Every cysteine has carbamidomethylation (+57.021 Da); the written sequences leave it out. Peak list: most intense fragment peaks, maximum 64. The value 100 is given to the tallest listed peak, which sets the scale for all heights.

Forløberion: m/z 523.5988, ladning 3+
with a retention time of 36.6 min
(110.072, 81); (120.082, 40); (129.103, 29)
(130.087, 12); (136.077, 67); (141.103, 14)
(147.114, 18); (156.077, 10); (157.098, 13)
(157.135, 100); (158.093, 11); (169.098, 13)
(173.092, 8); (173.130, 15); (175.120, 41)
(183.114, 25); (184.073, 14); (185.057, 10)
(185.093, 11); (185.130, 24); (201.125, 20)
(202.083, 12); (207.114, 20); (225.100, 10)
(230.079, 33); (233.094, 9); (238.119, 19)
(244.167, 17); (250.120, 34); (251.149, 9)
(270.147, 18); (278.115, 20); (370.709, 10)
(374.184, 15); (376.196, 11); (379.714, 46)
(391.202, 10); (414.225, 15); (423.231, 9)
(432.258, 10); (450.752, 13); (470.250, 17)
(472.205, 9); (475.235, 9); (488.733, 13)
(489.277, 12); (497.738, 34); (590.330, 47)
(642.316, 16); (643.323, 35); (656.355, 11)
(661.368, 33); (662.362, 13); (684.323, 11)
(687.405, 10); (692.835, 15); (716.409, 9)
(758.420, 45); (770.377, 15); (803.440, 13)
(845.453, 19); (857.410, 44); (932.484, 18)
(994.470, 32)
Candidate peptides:
1. ALNYIHSQGICHR (0.99)
Molecular formula: C67H105N23O19S | Theoretical neutral mass: 1567.7678 Da | Matched intensity: 37% | Order not fixed by the main ion series: A1-L2, N3-I5, G9-H12
Fragment ions: H immonium = 110.072, Y immonium = 136.077, a2 = 157.135, y1-NH3 = 158.093, y1 = 175.120, b2 = 185.130, b7-H2O²⁺ = 391.202, y8-H2O²⁺ = 488.733, y8²⁺ = 497.738, y5 = 642.316, y11-NH3²⁺ = 684.323, y11²⁺ = 692.835, y6 = 770.377, y7 = 857.410, y8 = 994.470
Probably co-isolated: LSSPATLNSR (2+, m/z 523.29): b2 = 201.125, y3 = 376.196, y4 = 489.277, y5 = 590.330, y6 = 661.368, y7 = 758.420, y8 = 845.453, y9 = 932.484

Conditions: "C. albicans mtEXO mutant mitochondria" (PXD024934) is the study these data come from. The sample was prepared from Candida albicans. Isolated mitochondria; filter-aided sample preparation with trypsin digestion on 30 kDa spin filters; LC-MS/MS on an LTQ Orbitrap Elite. The sample: material: isolated mitochondria; extract: FASP trypsin digest. Proteins were subjected to digestion with trypsin. These are HCD spectra acquired on LTQ Orbitrap Elite.